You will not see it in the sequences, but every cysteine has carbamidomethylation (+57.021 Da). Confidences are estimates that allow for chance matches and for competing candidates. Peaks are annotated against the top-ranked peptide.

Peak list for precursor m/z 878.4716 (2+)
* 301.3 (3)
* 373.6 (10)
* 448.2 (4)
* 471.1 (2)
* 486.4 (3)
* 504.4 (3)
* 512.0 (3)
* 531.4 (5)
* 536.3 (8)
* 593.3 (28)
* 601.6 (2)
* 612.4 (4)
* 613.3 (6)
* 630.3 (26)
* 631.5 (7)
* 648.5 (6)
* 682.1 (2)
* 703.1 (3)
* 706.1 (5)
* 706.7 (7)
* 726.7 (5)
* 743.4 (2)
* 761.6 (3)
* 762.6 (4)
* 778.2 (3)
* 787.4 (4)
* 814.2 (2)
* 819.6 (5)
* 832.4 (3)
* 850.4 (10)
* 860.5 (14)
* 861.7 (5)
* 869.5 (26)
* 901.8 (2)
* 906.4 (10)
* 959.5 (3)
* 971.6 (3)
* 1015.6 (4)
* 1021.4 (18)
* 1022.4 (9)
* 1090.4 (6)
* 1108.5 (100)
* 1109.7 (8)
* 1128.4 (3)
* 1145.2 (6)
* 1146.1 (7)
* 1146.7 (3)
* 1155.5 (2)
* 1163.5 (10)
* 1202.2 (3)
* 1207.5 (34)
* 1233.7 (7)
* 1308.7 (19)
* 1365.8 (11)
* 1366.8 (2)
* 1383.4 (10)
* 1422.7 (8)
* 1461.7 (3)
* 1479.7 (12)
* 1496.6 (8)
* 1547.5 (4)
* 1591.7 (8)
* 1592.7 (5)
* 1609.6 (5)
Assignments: 536.3 is y4, 593.3 is y5 +G, 819.6 is y7 +LL, 906.4 is y8 +S, 1021.4 is y9 +D, 1108.5 is y10 +S, 1207.5 is y11 +V, 1308.7 is y12 +T, 1422.7 is y13 +N, 448.2 is b4, 850.4 is b8, 1163.5 is b11 +SLL, 1383.4 is b13 +GY, 1496.6 is b14 +L, 1609.6 is b15 +L, 1090.4 is y10-18, 630.3 is b6-18, 832.4 is b8-18, 1479.7 is b14-17, 869.5 is prec-18(2+), 1022.4 is y9+i
Candidates:
1. FGENTVSDSLLGYLLK - 0.90
Mods: none | Calculated mass: 1754.9091 Da | Matched intensity: 64% | Bonds covered: 12 of 15 | Protein match: Glycosyl hydrolase family 98 putative carbohydrate-binding module domain-containing protein (FXB42_00115, A0A5D0WUU6) | Location: 551-566 | Protein's organism: Acetobacterium wieringae | Neutral mass: 1754.929 Da

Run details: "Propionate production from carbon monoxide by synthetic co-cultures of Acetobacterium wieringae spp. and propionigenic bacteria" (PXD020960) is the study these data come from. The study covers Acetobacterium wieringae and Anaerotignum neopropionicum DSM 3847. The study asks how a synthetic co-culture of the carboxydotrophic acetogen Acetobacterium wieringae strain JM and the propionigenic Anaerotignum neopropionicum converts carbon monoxide into propionate. Co-cultures grown on CO with acetate were sampled for proteomics at the acetogenic phase (day 4) and at later propionigenic phases (days 11 and 15); gel lanes were cut into slices and measured separately. Sample conditions: strain: Acetobacterium wieringae strain JM + Anaerotignum neopropionicum DSM 3847; material: cell pellet; treatment: carbon monoxide with 20 mM acetate; medium: basal medium with 1 mM formate, 0.1 g/L yeast extract, 20 mM acetate, CO/N2/CO2 (50:30:20) headspace; time: day 15; extract: SDS lysate, in-gel trypsin digest; fraction: gel slice 2. The digest was prepared with trypsin. Mass spectrometer: LTQ Orbitrap. Fragmentation method: CID. Fragment m/z values are accurate only to about 0.5.